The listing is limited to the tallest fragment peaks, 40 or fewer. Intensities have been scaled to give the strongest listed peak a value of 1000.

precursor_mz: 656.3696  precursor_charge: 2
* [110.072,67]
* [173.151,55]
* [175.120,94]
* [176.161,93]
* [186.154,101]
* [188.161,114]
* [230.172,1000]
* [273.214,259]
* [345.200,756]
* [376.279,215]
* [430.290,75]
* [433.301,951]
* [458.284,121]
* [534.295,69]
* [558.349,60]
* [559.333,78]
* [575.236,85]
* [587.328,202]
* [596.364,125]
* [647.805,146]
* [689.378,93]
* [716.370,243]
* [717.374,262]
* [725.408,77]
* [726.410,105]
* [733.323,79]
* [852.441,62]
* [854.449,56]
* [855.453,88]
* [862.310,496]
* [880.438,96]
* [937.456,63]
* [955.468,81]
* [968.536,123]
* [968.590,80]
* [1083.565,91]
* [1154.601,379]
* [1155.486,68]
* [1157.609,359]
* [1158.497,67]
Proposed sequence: (+229.16)-DLEEYGK(+229.16)
Estimated probability: 99%
Modifications: a TMT 6/10/11-plex tag on the N-terminus and a TMT 6/10/11-plex tag on K7
Formula: C53[13C]8H96N10[15N]2O19
Monoisotopic mass: 1310.7124 Da
Precursor mass error: +9.3 ppm
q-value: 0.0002
Species: Desulfitobacterium hafniense
Neutral mass: 1310.725 Da
Order not shown by the fragments: none
Peak labels: 376.279: y1 +K(+229.16), 433.301: y2 +G, 596.364: y3 +Y, 725.408: y4 +E, 854.449: y5 +E, 345.200: b1 +(+229.16)-D, 458.284: b2 +L, 587.328: b3 +E, 716.370: b4 +E, 430.290: a2, 559.333: a3, 230.172: whole tag

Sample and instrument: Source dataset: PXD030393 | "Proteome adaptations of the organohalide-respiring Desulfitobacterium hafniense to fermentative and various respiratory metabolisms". Source organism: Desulfitobacterium hafniense DCB-2. Sample conditions: strain: DCB-2; material: cells; extract: OFF-Gel peptide fraction; fraction: 01. Peptides were generated by digestion with trypsin. Acquisition: HCD on Orbitrap Fusion Lumos.